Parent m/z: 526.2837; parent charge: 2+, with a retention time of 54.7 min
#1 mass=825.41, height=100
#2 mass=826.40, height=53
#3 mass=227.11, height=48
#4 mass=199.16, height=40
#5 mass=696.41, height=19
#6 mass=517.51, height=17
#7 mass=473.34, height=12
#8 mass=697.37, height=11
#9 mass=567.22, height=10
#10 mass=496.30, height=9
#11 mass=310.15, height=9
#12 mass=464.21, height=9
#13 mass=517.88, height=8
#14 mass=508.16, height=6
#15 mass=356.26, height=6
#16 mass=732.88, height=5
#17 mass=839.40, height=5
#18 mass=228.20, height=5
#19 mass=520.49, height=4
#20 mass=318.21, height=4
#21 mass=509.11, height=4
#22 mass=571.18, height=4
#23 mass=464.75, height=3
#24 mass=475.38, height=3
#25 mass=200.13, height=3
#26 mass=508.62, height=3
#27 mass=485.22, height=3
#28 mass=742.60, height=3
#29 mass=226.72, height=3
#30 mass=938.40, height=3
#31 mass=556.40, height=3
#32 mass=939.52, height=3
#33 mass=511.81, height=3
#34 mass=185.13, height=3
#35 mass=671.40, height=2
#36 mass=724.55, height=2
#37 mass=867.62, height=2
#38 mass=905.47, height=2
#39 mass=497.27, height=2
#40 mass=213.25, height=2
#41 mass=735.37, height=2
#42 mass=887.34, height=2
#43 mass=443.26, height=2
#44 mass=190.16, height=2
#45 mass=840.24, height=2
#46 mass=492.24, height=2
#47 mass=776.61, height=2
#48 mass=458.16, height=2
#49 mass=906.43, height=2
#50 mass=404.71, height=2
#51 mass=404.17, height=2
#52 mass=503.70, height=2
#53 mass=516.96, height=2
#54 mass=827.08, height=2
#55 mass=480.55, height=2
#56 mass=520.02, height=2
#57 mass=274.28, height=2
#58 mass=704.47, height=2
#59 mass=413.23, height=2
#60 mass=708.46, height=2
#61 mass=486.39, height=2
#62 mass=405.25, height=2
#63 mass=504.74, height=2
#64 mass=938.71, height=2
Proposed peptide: LLEEASVYK
Estimated confidence: 99%
PTMs: none
Formula: C48H78N10O16
Calculated monoisotopic mass: 1050.5597 Da
Precursor error: -6.5 ppm
Explained intensity: 69%
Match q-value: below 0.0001
From protein: Ion transport domain-containing protein (AB1Y20_002365, A0AB34J8Y3)
Residues: 836-844
Protein's organism: Prymnesium parvum
Measured neutral mass: 1050.553 Da
Peaks accounted for:
y2: 310.15
y4: 496.30
y5: 567.22
y6: 696.41
y7: 825.41
b2: 227.11
b3: 356.26
b4: 485.22
b5: 556.40
b8: 905.47
b7-H2O: 724.55
a2: 199.16
parent-H2O++: 517.51
y4 isotope: 497.27
y6 isotope: 697.37
y7 isotope: 826.40

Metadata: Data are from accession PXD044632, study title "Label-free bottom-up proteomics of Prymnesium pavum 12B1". Organism: Prymnesium parvum. Sample conditions: strain: 12B1; material: lyophilized cell pellet; extract: tryptic peptides (urea/SDS lysate). The protease used was trypsin. Run on Orbitrap Fusion, fragmented with CID. Fragment m/z values are accurate only to about 0.5.